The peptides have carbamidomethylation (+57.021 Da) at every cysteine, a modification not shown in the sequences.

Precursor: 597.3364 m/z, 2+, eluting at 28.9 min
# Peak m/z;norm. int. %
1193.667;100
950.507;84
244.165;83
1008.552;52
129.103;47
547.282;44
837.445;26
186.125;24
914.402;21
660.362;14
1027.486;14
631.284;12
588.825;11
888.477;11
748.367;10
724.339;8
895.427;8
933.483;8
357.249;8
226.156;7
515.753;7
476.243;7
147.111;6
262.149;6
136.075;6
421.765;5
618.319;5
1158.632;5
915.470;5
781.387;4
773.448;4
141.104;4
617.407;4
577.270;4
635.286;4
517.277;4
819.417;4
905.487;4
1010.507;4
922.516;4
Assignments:
129.103: y1-H2O
136.075: imm Y
147.111: y1
186.125: b2
226.156: y2-H2O
244.165: y2
357.249: y3
577.270: b6
588.825: precursor-NH3++
617.407: y5
724.339: b7
819.417: b8-H2O
922.516: a9
933.483: b9-NH3
950.507: b9
1008.552: y9
1193.667: precursor
Proposed peptide: GKGNGYFLLPK
How sure: almost certain
Monoisotopic mass: 1192.6604 Da | Explained intensity: 66% | Backbone bonds with an ion: 6 of 10 | Species: Cucumis melo | Measured neutral mass: 1192.658 Da | Order not shown by the fragments: G1-K2, G3-Y6

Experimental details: Sample species: Cucumis melo var. momordica. The sample: material: phloem sap extracellular vesicles. Digestion: trypsin. Spectra from TripleTOF 5600.